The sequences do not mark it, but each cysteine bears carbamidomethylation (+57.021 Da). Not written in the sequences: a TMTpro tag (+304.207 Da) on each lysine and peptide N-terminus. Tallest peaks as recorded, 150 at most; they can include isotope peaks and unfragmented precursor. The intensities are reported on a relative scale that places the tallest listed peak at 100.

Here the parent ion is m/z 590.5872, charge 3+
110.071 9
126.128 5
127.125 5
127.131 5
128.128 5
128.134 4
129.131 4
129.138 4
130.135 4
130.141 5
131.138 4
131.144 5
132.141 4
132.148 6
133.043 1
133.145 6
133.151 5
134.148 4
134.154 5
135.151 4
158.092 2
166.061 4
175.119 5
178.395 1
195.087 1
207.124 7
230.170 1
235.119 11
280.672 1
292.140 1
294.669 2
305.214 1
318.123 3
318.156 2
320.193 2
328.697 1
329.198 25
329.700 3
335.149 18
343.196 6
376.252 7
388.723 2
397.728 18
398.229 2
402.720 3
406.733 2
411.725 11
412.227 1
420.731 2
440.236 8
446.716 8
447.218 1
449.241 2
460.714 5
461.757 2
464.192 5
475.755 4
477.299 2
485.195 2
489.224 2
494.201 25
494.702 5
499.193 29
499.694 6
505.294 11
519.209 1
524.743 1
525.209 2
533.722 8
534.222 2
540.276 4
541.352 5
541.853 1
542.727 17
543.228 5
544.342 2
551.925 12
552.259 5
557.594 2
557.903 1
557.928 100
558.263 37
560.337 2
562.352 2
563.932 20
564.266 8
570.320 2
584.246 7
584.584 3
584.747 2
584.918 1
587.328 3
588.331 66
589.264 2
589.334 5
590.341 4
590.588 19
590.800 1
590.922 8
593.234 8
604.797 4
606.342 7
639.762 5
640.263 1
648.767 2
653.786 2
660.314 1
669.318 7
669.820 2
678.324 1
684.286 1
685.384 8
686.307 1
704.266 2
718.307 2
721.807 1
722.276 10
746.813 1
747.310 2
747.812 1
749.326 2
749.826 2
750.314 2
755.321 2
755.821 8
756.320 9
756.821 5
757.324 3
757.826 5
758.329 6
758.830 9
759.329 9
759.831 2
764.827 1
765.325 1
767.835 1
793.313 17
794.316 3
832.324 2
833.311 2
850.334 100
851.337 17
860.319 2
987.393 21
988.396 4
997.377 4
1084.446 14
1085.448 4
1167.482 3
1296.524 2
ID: AET[+79.9663]PHGAEEECR (99%)
Monoisotopic mass: 1768.7412 Da
Matched intensity: 72%
Cleavages seen: 11 of 11
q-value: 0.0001
Stretches of unproven order: none
Peaks accounted for: 175.12: y1; 335.15: y2; 464.19: y3; 593.23: y4; 722.28: y5; 793.31: y6; 850.33: y7; 987.39: y8; 494.20: y8 2+; 1084.45: y9; 542.73: y9 2+; 376.25: b1; 505.29: b2; 686.31: b3; 460.71: b5 2+; 489.22: b6 2+; 524.74: b7 2+; 653.79: b9 2+; 718.31: b10 2+; 158.09: y1-NH3; 318.12: y2-NH3; 704.27: y5-H2O; 832.32: y7-H2O; 833.31: y7-NH3; 485.20: y8-H2O 2+; 533.72: y9-H2O 2+; 1167.48: y10-H3PO4; 584.25: y10-H3PO4 2+; 1296.52: y11-H3PO4; 648.77: y11-H3PO4 2+; 588.33: b3-H3PO4; 685.38: b4-H3PO4; 411.73: b5-H3PO4 2+; 440.24: b6-H3PO4 2+; 475.76: b7-H3PO4 2+; 540.28: b8-H3PO4 2+; 604.80: b9-H3PO4 2+; 669.32: b10-H3PO4 2+; 749.33: b11-H3PO4 2+; 477.30: a2; 557.93: precursor-H3PO4 3+; 590.59: precursor 3+; 195.09: int HG; 207.12: int PH-CO; 235.12: int PH; 292.14: int PHG; 110.07: Imm-H; 133.04: Imm-C(cam); 305.21: tag ion; 126.13: reporter; 127.13: reporter; 127.13: reporter; 128.13: reporter; 128.13: reporter; 129.13: reporter; 129.14: reporter; 130.14: reporter; 130.14: reporter; 131.14: reporter; 131.14: reporter; 132.14: reporter; 132.15: reporter; 133.15: reporter; 133.15: reporter; 134.15: reporter; 134.15: reporter; 135.15: reporter; 412.23: b5-H3PO4 2+ isotope; 494.70: y8 2+ isotope; 534.22: y9-H2O 2+ isotope; 543.23: y9 2+ isotope; 558.26: precursor-H3PO4 3+ isotope; 584.75: y10-H3PO4 2+ isotope; 589.33: b3-H3PO4 isotope; 590.34: b3-H3PO4 2nd isotope; 590.92: precursor 3+ isotope; 669.82: b10-H3PO4 2+ isotope; 749.83: b11-H3PO4 2+ isotope; 794.32: y6 isotope; 851.34: y7 isotope; 988.40: y8 isotope; 1085.45: y9 isotope

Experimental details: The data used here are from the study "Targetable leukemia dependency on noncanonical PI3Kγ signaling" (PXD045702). Organism(s): Homo sapiens. Sample conditions: extract: phosphopeptide enrichment (Fe-NTA). Digestion was done with trypsin. Setup: Orbitrap Fusion Lumos, HCD.